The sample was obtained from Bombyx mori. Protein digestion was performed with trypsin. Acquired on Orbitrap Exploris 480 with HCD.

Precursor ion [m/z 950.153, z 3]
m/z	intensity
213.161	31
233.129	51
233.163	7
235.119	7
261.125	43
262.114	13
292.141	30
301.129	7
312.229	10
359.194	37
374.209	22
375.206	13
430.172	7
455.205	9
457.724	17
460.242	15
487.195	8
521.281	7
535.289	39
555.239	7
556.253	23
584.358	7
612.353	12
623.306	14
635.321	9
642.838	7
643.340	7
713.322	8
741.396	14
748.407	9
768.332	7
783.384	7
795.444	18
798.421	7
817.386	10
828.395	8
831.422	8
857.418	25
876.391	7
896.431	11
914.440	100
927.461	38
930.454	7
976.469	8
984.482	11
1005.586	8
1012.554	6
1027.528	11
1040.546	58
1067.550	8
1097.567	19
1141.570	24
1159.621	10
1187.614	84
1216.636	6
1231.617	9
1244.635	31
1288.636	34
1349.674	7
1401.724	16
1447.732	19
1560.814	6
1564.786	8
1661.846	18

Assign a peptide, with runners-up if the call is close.
VLVYHEGELFPYLFNIPH[+57.0215]YTPDK (prob. 0.90)

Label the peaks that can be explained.
359.194 y3, 460.242 y4, 623.306 y5, 817.386 y6, 914.440 y7, 457.724 y7²⁺, 1027.528 y8, 1141.570 y9, 1288.636 y10, 1401.724 y11, 1564.786 y12, 1661.846 y13, 831.422 y13²⁺, 213.161 b2, 312.229 b3, 612.353 b5, 741.396 b6, 798.421 b7, 927.461 b8, 1040.546 b9, 1187.614 b10, 642.838 b11²⁺, 1447.732 b12, 1560.814 b13, 896.431 y7-H2O, 584.358 a5, 1012.554 a9, 1159.621 a10, 233.129 int(PY-CO), 261.125 int(PY), 292.141 int(PH[+57.0215]), 301.129 int(YH), 374.209 int(PYL), 375.206 int(LFN), 430.172 int(YHE), 455.205 int(PH[+57.0215]Y), 487.195 int(YHEG), 521.281 int(LFPY), 556.253 int(PH[+57.0215]YT), 635.321 int(PYLFN), 748.407 int(PYLFNI), 768.332 int(PH[+57.0215]YTPD), 643.340 b11²⁺ M+1